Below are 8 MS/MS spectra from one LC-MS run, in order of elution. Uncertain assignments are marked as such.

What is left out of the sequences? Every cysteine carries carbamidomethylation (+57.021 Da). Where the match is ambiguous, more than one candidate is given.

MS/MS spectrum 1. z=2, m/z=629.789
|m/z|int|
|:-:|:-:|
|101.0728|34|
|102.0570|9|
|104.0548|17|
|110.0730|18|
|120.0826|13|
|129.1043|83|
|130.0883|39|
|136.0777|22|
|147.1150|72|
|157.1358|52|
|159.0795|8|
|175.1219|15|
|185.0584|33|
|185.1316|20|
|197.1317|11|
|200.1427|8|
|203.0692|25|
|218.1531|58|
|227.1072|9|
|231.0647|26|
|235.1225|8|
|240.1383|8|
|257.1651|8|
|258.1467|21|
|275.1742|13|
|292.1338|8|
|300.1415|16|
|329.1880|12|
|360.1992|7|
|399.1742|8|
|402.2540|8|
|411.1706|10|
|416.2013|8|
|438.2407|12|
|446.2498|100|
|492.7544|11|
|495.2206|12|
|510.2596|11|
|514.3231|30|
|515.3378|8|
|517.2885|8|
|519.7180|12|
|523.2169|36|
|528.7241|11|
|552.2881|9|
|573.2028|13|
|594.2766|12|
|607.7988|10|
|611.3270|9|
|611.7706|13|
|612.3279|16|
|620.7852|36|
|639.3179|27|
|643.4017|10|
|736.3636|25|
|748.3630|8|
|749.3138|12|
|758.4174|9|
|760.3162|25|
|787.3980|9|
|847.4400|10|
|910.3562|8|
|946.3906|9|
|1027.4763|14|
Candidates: {"ALQGEPEYEAK and an aluminium ion in place of three protons (+23.958 Da), position not fixed by the fragments": "fairly confident, 90%"}
Ions assigned: 101.0728 [immonium Q] | 102.0570 [immonium E] | 129.1043 [y1-H2O] | 130.0883 [y1-NH3] | 136.0777 [immonium Y] | 147.1150 [y1] | 157.1358 [a2] | 185.1316 [b2] | 200.1427 [y2-H2O] | 218.1531 [y2] | 329.1880 [y3-H2O] | 495.2206 [a5] | 510.2596 [y4] | 523.2169 [b5] | 528.7241 [y9-H2O++] | 594.2766 [y10++] | 620.7852 [precursor-H2O++] | 736.3636 [y6] | 749.3138 [b7] | 946.3906 [y8]

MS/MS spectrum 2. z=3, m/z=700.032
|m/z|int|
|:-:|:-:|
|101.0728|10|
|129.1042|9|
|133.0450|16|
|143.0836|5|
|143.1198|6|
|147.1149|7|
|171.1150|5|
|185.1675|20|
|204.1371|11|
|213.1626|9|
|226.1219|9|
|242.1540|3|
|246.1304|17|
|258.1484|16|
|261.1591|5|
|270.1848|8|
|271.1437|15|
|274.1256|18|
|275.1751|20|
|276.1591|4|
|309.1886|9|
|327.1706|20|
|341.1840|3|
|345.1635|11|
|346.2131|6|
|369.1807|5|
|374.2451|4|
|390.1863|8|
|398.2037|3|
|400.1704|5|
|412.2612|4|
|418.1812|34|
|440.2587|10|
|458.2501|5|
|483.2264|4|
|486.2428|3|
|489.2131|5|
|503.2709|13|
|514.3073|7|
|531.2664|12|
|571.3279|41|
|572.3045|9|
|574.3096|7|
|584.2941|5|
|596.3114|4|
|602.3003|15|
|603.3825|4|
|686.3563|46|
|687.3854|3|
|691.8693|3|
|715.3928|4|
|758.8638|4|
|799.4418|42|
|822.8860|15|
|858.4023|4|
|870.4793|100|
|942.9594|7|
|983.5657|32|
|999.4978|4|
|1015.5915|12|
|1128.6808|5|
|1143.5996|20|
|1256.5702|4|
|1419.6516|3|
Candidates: {"GIVLAPQYSGFSTQSYHSR": "tentative, 60%"}
Ions assigned: 101.0728 [immonium Q] | 143.1198 [a2] | 171.1150 [b2] | 270.1848 [b3] | 483.2264 [y8++] | 822.8860 [y14++] | 858.4023 [y15++] | 1256.5702 [y11] | 1419.6516 [y12]

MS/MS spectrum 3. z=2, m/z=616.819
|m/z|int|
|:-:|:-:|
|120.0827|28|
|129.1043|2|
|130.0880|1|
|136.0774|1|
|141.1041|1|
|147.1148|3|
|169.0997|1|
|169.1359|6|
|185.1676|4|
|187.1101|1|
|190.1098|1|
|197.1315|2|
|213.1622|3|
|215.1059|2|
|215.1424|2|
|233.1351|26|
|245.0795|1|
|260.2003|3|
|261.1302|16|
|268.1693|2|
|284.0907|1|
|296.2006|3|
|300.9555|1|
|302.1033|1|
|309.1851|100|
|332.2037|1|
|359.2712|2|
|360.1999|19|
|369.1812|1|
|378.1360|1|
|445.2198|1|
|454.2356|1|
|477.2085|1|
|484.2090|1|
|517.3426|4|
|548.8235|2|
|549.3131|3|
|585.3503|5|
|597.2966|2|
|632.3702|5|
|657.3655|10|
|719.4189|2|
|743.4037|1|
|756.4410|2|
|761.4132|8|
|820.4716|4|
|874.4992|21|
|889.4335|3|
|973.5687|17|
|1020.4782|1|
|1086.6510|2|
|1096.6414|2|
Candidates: unassigned

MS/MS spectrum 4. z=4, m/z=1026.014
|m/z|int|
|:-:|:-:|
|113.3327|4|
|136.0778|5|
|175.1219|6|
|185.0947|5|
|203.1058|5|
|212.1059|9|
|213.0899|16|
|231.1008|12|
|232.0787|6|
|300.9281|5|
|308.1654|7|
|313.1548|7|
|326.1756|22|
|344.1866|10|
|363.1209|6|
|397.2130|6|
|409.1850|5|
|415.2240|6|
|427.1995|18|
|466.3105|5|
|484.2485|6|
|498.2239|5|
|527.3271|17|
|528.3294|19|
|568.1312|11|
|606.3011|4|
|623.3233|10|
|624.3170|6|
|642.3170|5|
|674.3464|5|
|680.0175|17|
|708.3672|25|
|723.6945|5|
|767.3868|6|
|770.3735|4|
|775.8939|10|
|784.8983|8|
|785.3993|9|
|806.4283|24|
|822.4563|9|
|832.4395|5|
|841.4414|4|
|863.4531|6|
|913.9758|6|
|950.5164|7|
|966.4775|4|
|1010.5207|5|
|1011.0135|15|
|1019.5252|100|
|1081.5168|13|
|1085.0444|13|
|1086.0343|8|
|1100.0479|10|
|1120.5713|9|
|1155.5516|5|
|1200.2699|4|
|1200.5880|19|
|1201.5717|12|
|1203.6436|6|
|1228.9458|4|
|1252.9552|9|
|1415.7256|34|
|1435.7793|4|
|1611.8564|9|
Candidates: {"ETIASGTLAAAHGGFTTICAMPNTNPVPDSAANMQALNKR with an M+2 precursor": "fairly confident, 90%"}
Bonds covered: 13 of 39
Order not fixed by the main ion series: E1-T2, S5-I18, P22-N23, P26-V27, P28-D29, S30-K39
Ions assigned: 175.1219 [y1] | 203.1058 [a2] | 212.1059 [internal-PN] | 213.0899 [b2-H2O] | 231.1008 [b2] | 232.0787 [internal-CA] | 313.1548 [internal-PNT] | 326.1756 [b3-H2O] | 344.1866 [b3] | 363.1209 [internal-CAM] | 397.2130 [b4-H2O] | 415.2240 [b4] | 427.1995 [internal-PNTN] | 484.2485 [b5-H2O] | 623.3233 [internal-PNTNPV] | 642.3170 [b7-H2O] | 680.0175 [y19+++] | 708.3672 [y13++] | 723.6945 [y20+++] | 784.8983 [b17-H2O++] | 785.3993 [b17-H2O++ isotope] | 806.4283 [y15++] | 841.4414 [b18-H2O++] | 863.4531 [y16++] | 913.9758 [y17++] | 1010.5207 [y19-H2O++] | 1011.0135 [y19-NH3++] | 1019.5252 [y19++] | 1085.0444 [y20++] | 1120.5713 [y21++] | 1200.5880 [y22++] | 1203.6436 [y11] | 1228.9458 [y36+++] | 1415.7256 [y13] | 1611.8564 [y15]

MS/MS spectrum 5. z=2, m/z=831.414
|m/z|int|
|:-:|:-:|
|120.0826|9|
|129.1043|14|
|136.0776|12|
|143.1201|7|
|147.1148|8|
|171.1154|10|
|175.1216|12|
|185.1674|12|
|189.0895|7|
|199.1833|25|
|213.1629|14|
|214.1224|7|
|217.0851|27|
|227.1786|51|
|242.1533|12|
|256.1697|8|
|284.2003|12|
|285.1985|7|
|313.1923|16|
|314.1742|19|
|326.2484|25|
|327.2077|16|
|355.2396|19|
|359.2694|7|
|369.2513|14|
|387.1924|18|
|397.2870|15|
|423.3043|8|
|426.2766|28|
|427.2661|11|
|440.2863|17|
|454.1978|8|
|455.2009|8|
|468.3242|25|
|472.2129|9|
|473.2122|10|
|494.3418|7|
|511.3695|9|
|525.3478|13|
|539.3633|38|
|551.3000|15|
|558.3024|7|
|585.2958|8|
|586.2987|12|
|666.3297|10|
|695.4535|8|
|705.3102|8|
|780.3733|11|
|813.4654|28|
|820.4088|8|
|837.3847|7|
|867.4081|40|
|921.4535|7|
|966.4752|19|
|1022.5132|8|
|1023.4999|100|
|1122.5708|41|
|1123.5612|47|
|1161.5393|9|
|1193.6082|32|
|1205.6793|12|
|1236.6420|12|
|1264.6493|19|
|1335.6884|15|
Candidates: {"SELGIELDVKEEAND with an M+1 precursor": "tentative, 50%"}
Ions assigned: 189.0895 [a2] | 217.0851 [b2] | 387.1924 [b4] | 666.3297 [y12++] | 705.3102 [y6] | 1161.5393 [y10]

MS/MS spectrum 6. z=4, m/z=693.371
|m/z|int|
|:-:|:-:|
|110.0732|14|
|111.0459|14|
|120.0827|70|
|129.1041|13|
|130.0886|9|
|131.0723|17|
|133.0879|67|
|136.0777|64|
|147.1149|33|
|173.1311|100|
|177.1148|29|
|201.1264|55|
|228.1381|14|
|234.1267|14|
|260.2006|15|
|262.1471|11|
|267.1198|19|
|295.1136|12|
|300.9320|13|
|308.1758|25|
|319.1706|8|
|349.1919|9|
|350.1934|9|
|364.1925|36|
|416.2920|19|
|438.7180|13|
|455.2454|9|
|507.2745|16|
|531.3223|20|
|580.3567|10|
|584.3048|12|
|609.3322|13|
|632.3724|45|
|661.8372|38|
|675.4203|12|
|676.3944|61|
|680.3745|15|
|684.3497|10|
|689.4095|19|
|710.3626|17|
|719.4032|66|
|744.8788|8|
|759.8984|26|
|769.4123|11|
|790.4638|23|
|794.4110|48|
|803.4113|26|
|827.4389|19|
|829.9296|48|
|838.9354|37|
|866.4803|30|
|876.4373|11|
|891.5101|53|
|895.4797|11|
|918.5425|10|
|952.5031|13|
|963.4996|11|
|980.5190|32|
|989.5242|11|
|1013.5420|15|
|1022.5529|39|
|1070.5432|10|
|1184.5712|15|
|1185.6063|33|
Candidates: {"VAHFGSGILTSHDPVSAINFSTN(+0.98)GVIK with an M+1 precursor": "fairly confident, 90%"}
Bonds covered: 16 of 26
Order not fixed by the main ion series: V1-H3, G5-I8, L9-D13, G24-V25
Ions assigned: 110.0732 [immonium H] | 120.0827 [immonium F] | 129.1041 [y1-H2O] | 130.0886 [y1-NH3] | 147.1149 [y1] | 228.1381 [internal-IN] | 260.2006 [y2] | 308.1758 [b3] | 416.2920 [y4] | 455.2454 [b4] | 531.3223 [y5] | 632.3724 [y6] | 661.8372 [b13++] | 684.3497 [b20+++] | 710.3626 [b14++] | 719.4032 [y7] | 759.8984 [b15++] | 769.4123 [b8] | 794.4110 [b16-H2O++] | 803.4113 [b16++] | 829.9296 [b17-H2O++] | 838.9354 [b17++] | 866.4803 [y8] | 895.4797 [b18++] | 952.5031 [b19++] | 963.4996 [y9-NH3] | 980.5190 [y9]

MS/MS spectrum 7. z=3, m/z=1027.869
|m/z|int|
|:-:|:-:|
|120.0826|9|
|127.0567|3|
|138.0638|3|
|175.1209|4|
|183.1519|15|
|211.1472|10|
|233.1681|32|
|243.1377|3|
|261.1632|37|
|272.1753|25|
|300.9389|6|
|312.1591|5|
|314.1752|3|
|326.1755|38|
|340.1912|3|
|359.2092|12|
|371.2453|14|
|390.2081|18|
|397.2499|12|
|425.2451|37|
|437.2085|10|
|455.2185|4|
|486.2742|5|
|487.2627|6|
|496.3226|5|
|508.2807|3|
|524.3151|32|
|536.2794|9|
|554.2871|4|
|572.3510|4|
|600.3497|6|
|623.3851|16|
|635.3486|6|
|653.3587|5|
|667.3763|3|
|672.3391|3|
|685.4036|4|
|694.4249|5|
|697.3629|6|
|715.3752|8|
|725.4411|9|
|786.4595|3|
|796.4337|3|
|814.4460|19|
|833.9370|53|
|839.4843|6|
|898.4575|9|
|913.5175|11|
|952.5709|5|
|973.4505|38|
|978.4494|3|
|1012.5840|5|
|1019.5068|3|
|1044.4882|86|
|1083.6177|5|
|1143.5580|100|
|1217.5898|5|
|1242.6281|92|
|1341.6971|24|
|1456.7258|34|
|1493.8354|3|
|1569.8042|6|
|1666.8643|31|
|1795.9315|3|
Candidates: {"ILPEEDM(+15.99)PYLPDGTPVDVMLNPLGVPSR with an M+1 precursor": "leaning, 65%"}
Ions assigned: 175.1209 [y1] | 359.2092 [y3] | 725.4411 [y7] | 839.4843 [y8] | 952.5709 [y9] | 1083.6177 [y10] | 1217.5898 [b10] | 1493.8354 [y14]

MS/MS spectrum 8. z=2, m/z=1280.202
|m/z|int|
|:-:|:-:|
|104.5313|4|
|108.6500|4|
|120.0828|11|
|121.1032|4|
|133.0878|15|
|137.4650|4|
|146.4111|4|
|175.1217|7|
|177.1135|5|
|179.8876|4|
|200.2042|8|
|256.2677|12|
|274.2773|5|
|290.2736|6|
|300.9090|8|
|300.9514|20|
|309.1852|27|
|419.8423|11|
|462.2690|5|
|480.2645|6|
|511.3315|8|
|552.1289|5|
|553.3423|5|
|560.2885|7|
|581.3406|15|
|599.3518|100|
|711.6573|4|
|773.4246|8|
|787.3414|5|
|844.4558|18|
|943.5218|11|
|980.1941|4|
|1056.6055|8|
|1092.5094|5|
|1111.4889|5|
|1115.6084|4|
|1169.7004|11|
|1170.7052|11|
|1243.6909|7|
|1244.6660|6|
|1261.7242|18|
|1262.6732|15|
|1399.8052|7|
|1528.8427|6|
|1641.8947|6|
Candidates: {"FGQNLDELLEMVLLVAEVQELR with an M+1 precursor": "fairly confident, 90%"}
Bonds covered: 10 of 21
Order not fixed by the main ion series: F1-L5, D6-L8, M11-V12, E17-L21
Ions assigned: 120.0828 [immonium F] | 175.1217 [y1] | 560.2885 [b5] | 773.4246 [y6] | 787.3414 [b7-NH3] | 844.4558 [y7] | 943.5218 [y8] | 1056.6055 [y9] | 1169.7004 [y10] | 1170.7052 [y10 isotope] | 1399.8052 [y12] | 1528.8427 [y13] | 1641.8947 [y14]

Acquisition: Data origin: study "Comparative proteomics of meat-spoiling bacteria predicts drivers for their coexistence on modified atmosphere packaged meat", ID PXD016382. Conditions of this sample: material: bacterial cells; medium: meat simulation medium; time: exponential growth phase. Proteolysis was carried out with trypsin. Acquired on Q Exactive HF-X with HCD.